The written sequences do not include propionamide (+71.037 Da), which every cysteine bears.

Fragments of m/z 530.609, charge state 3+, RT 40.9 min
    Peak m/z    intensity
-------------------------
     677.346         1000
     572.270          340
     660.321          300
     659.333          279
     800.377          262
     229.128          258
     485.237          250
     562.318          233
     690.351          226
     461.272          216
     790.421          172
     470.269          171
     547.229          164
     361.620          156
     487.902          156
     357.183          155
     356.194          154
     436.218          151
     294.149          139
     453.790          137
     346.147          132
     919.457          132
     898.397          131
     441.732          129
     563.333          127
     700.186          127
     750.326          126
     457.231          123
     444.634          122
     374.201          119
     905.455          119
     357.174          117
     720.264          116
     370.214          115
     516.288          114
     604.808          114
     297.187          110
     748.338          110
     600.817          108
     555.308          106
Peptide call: VEQQLSDLDTSVQK
Chance of being right: 0.99
Other contenders: none in contention
PTMs: none
Chemical formula: C66H112N18O27
Share of listed intensity explained: 40%
Backbone bonds with an ion: 7 of 13
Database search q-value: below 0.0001
From protein: Ankyrin-2 (ANK2, Q01484)
Protein's organism: Homo sapiens
Observed mass: 1588.805 Da
Residues whose order the peaks leave open: V1-Q3, L5-S6, S11-K14
Identified fragments: 677.35 [y6] | 660.32 [y6-NH3] | 659.33 [y6-H2O] | 800.38 [b7] | 485.24 [b4] | 562.32 [y5] | 461.27 [y4] | 790.42 [y7] | 905.46 [y8] | 357.17 [b3]

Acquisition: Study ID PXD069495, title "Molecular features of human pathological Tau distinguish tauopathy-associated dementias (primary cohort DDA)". The sample was taken from Homo sapiens. Proteins were cut into peptides with trypsin. The mass spectrometer was timsTOF Pro.